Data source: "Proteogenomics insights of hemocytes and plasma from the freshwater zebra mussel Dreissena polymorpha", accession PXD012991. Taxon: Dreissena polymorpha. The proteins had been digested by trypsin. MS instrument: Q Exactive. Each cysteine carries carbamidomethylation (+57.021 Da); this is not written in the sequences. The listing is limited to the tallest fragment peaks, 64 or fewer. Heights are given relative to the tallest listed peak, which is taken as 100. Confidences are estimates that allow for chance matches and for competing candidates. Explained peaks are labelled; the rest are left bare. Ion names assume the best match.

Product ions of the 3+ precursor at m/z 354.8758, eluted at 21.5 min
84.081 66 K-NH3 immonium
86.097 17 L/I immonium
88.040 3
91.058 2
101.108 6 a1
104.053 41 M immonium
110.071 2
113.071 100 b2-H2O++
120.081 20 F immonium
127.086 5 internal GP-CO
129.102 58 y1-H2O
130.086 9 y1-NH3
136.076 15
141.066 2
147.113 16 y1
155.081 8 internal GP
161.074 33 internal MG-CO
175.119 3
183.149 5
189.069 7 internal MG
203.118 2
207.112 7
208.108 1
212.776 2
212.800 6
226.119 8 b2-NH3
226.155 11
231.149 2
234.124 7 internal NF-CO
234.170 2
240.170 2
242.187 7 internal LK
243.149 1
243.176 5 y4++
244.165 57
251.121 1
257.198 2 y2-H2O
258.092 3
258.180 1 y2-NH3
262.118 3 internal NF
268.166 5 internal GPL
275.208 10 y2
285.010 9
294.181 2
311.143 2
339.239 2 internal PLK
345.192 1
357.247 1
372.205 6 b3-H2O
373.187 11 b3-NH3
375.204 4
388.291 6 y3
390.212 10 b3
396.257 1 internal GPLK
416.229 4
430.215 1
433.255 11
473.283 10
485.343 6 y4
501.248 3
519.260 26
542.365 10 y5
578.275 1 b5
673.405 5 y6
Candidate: KNFMGPLKK
Posterior probability: 99%
Competing matches: none
Chemical formula: C49H83N13O11S | Mass error: -0.0 ppm | Bond coverage: 6 of 8 | Protein's organism: Dreissena polymorpha | Precursor neutral mass: 1061.606 Da